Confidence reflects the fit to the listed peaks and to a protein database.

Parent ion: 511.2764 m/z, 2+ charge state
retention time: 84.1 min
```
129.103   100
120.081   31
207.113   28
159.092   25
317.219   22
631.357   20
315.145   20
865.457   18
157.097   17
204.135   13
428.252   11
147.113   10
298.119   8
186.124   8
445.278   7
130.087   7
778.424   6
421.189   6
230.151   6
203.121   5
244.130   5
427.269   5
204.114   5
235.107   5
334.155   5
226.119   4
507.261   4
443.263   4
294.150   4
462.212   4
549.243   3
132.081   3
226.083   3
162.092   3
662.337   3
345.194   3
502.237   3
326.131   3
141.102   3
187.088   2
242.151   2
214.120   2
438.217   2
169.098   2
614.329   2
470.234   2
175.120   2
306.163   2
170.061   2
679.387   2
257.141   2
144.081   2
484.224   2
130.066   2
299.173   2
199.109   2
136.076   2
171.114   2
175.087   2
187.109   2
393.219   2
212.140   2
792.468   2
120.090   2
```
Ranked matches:
1. GVSFWQLGK	99%
Molecular formula: C49H72N12O12; Matched intensity: 81%; Bond coverage: 7 of 8; Residues the ladder does not order: G1-V2
Fragment matches:
mz,ion
120.081,imm F
129.103,a2
130.087,y1-NH3
147.113,y1
157.097,b2
159.092,imm W
171.114,LG internal
186.124,y2-H2O
187.109,y2-NH3
204.135,y2
207.113,SF-CO internal
226.119,b3-H2O
235.107,SF internal
242.151,QL internal
244.130,b3
299.173,QLG internal
306.163,FW-CO internal
315.145,WQ internal
317.219,y3
334.155,FW internal
421.189,SFW internal
427.269,y4-H2O
428.252,y4-NH3
445.278,y4
462.212,FWQ internal
549.243,SFWQ internal
614.329,y5-NH3
631.357,y5
778.424,y6
865.457,y7

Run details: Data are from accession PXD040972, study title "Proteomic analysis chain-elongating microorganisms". The sample: organism: Clostridium kluyveri-dominated enrichment culture; material: cell pellet; medium: mineral medium. Digestion of the proteins employed trypsin. How were the spectra acquired? On Q Exactive, using HCD.